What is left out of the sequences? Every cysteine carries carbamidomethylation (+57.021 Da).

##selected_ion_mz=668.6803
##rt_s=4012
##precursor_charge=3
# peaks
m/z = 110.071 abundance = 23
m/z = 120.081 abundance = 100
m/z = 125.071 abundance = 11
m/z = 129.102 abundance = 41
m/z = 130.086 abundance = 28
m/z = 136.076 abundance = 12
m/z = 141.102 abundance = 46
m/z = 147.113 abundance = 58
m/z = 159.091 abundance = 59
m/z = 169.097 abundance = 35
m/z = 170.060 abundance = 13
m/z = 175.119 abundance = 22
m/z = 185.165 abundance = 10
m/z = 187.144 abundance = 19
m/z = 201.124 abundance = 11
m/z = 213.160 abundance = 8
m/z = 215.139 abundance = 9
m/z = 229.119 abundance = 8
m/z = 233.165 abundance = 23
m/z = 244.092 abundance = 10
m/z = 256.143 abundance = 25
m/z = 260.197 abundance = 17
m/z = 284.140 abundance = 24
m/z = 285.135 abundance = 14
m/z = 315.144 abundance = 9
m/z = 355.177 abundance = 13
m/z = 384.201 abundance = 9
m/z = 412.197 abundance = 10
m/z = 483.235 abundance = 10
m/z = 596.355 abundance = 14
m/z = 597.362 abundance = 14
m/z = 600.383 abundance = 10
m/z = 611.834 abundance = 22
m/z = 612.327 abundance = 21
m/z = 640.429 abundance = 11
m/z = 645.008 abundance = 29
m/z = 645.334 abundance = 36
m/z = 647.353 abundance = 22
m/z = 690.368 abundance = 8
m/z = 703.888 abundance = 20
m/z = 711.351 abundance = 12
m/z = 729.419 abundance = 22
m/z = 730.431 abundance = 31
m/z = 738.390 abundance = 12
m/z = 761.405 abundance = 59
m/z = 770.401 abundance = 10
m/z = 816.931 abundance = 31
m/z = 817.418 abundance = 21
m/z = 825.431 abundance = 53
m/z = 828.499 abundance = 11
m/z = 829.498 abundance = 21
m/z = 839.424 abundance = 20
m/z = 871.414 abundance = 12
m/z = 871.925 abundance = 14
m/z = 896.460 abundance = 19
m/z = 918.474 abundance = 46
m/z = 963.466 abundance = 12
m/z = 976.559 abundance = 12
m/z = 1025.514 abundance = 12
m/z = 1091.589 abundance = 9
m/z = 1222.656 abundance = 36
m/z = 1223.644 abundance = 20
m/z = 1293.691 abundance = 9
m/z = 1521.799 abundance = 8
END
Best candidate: APWQDLAPQDRFFTALK (almost certain)
Modifications: none
Elemental formula: C94H138N24O25
Monoisotopic mass: 2003.0265 Da
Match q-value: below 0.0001
Source protein: Uncharacterized protein C15orf61 homolog (Q0VG49)
Observed mass: 2003.019 Da
Order taken from the database: A1-P2, P8-A15
What each peak is:
120.081,imm F
129.102,y1-H2O
130.086,y1-NH3
141.102,a2
147.113,y1
159.091,imm W
169.097,b2
201.124,internal DL-CO
229.119,internal DL
244.092,internal QD
256.143,internal PW-CO
260.197,y2
284.140,internal PW
315.144,internal WQ
355.177,b3
412.197,internal PWQ
483.235,b4
611.834,y10^2
647.353,y11^2
703.888,y12^2
711.351,b6
761.405,y13^2
816.931,y14-NH3^2
825.431,y14^2
918.474,y15^2
1222.656,y10
1293.691,y11
1521.799,y13

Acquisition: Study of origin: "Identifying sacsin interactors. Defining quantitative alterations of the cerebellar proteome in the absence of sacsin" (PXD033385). The study covers Homo sapiens and Mus musculus. The study asks what sacsin, the protein lost in the neurodegenerative ataxia ARSACS, does in neurons. Endogenous sacsin was immunoprecipitated from SH-SY5Y cells differentiated into neurons, with SACS knockout cells as the negative control, to find its interactors. Label-free proteomics compared cerebella of 5-month-old Sacs knockout and wild-type mice (3 each, each injected twice). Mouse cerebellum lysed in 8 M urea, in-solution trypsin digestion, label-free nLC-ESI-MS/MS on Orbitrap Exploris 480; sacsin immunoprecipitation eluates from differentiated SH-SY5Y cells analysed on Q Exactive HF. Recorded for this sample: strain: C57BL/6; material: cerebellum; genotype: wild type; extract: whole tissue lysate (8 M urea); method: Orbitrap Exploris 480. Digestion: trypsin. Fragmentation technique: HCD.